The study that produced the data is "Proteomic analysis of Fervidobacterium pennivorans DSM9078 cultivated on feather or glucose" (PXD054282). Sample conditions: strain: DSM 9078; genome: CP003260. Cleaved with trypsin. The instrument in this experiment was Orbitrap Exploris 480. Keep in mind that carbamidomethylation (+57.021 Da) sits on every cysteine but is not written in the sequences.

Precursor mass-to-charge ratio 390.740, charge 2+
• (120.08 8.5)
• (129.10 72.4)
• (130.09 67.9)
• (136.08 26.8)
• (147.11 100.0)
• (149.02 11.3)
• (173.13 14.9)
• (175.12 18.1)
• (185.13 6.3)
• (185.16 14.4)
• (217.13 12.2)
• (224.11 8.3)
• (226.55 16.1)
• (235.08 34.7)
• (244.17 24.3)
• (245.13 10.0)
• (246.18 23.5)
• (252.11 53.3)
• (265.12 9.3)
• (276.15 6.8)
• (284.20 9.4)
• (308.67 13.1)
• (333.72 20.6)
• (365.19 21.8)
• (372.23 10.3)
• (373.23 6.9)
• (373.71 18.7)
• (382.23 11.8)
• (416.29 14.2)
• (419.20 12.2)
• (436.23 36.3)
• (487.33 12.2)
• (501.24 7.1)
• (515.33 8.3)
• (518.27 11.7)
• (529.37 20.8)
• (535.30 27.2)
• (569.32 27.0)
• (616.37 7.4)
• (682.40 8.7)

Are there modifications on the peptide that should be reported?
None to report.

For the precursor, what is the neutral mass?
779.465 Da, where the mass equals 2 times (m/z − 1.00728).

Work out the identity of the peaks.
| m/z | ion |
|---|---|
| 147.11 | y1 +K |
| 246.18 | y2 +V |
| 416.29 | y4 +AV |
| 529.37 | y5 +I |
| 333.72 | y6^2 +H |
| 252.11 | b2 +NH |
| 365.19 | b3 +I |
| 436.23 | b4 +A |
| 535.30 | b5 +V |
| 129.10 | y1-H2O |
| 130.09 | y1-NH3 |
| 235.08 | b2-NH3 |
| 419.20 | b4-NH3 |
| 518.27 | b5-NH3 |
| 224.11 | a2 |
| 382.23 | precursor-NH3^2 |
| 185.13 | int IA |
| 284.20 | int IAV |

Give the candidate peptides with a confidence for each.
- NHIAVVK: 0.99

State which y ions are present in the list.
y1, y2, y4, y5 and y6.

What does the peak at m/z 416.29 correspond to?
m/z 416.29 represents y4, namely the last 4 residues (AVVK), charge 1+.

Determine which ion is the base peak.
m/z 147.11 is due to y1, that is, the last residue (K), charge 1+.